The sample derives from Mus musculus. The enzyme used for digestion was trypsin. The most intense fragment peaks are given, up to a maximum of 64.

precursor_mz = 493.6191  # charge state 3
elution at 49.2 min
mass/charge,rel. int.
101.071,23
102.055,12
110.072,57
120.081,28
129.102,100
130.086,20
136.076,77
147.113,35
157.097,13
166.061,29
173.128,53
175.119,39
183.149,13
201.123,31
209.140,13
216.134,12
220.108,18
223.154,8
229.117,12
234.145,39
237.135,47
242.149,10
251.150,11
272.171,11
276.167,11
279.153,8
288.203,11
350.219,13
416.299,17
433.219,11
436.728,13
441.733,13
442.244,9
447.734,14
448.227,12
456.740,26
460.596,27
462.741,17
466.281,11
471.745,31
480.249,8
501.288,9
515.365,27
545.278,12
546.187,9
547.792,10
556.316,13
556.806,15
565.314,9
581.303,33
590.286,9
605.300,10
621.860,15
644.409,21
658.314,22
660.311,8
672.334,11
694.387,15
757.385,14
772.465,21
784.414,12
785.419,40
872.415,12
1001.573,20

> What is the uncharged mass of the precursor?
Computed: 1477.835 Da. Method: (m/z − 1.00728) × 3.

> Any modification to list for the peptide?
No, there is none to report.

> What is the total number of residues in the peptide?
Peptide length = 12 residues.

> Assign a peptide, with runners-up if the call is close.
* VHLQTQQEVKLR: 99%

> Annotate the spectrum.
175.119 y1, 288.203 y2, 416.299 y3, 515.365 y4, 644.409 y5, 772.465 y6, 1001.573 y8, 501.288 y8++, 565.314 y9++, 621.860 y10++, 460.596 y11+++, 237.135 b2, 350.219 b3, 556.316 y9-H2O++, 556.806 y9-NH3++, 209.140 a2, 101.071 Imm-Q, 102.055 Imm-E, 110.072 Imm-H